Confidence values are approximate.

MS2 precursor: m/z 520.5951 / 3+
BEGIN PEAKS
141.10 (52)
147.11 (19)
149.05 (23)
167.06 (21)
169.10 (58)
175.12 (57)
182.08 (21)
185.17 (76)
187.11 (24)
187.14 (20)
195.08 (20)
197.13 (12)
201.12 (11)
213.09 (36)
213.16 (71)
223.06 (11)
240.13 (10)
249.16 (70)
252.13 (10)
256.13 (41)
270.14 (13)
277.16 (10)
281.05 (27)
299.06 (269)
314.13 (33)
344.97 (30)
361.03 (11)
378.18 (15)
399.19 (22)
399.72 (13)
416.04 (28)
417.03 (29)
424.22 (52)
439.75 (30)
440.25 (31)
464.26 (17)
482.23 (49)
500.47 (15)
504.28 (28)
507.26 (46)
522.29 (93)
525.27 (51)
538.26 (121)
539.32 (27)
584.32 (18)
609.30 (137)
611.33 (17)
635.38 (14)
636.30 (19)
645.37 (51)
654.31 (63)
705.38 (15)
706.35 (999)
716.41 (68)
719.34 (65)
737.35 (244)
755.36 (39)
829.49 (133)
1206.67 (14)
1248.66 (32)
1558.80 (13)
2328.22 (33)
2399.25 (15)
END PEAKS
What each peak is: y1 = 175.12, y4 = 538.26, y5 = 609.30, y6 = 706.35, b2 = 169.10, b3 = 256.13, b5 = 424.22, b6 = 525.27, b7 = 654.31, b8 = 755.36, b6-H2O = 507.26, b7-H2O = 636.30, b8-H2O = 737.35, a2 = 141.10, int. VP = 197.13, int. TV = 201.12, int. PAT-H2O = 252.13, int. PAT = 270.14, int. PATE = 399.19
Putative peptide: PASPATETVPAFSER, 99%
Mods: none
Explained intensity: 55%
Cleavages seen: 10 of 14
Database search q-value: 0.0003
Source protein: Staphylococcal nuclease domain-containing protein 1 (Snd1, Q78PY7)
Location: 424-438
Protein's organism: Mus musculus
Order not shown by the fragments: P1-A2, P4-A5, F12-E14

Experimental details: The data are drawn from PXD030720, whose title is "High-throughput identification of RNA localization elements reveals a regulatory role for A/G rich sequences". Sampled organism(s): Mus musculus. The sample: material: RNA pull-down eluate from differentiated neuronal cell lysate; extract: desthiobiotinylated RNA affinity purification. Peptides were produced with trypsin as the protease. Measurements were performed with Q Exactive HF as the instrument. These are deconvoluted peaks, so an ion of higher charge, the precursor included, can appear at its 1+ m/z.